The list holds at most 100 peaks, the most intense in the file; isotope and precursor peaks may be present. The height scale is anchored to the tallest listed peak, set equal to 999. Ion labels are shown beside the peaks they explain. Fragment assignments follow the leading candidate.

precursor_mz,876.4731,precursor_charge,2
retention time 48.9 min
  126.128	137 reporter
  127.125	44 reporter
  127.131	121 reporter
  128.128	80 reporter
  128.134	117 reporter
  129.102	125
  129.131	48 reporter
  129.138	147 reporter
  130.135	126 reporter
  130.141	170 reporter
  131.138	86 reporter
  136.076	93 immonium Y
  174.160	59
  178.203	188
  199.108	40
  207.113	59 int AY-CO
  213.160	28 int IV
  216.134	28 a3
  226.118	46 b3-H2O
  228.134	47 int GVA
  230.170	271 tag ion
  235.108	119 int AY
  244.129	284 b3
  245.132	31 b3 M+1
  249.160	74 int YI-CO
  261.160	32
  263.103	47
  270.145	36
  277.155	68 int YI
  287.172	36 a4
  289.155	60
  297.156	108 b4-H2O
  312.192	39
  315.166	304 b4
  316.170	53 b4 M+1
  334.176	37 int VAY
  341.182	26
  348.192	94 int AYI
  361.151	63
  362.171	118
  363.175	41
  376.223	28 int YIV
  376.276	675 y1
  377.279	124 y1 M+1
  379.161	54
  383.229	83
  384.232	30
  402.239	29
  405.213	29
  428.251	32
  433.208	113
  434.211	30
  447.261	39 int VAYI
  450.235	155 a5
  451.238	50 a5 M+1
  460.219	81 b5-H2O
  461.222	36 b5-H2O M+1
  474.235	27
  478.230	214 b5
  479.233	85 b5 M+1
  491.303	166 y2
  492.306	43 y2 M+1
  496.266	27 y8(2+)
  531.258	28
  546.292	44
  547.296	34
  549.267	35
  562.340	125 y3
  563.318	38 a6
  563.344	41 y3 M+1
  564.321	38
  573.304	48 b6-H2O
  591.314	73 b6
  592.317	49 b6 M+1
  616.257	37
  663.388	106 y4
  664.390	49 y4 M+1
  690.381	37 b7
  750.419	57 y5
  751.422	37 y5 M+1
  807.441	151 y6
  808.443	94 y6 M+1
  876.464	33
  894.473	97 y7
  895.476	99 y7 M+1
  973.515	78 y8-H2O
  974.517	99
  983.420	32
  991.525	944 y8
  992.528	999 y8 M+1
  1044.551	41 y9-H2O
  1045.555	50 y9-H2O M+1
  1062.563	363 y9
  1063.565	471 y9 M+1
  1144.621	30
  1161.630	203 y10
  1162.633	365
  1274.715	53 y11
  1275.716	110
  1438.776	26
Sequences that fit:
1. SGVAYIVAPSGSTADK[TMT6plex]: confident
Modifications: a TMT 6/10/11-plex tag on K16 | Calculated mass: 1750.9304 Da | Precursor error: +0.7 ppm | Bonds covered: 13 of 15 | Source protein: Bifunctional purine biosynthesis protein ATIC (Atic, Q9CWJ9) | Position in protein: 554-569 | Neutral mass: 1750.932 Da | Order not fixed by the main ion series: S1-V3

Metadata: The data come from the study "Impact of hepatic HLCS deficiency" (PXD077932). Material from Mus musculus was analysed. Experimental condition: run type: fraction series; material: liver; genotype: Hlcs floxed; time: 24 h fasted; tmt mix: eGFP-injected control and iCre-injected Hlcs liver knockout; fraction: 18. Proteins were proteolysed with trypsin. Which instrument and fragmentation? Orbitrap Fusion Lumos and HCD.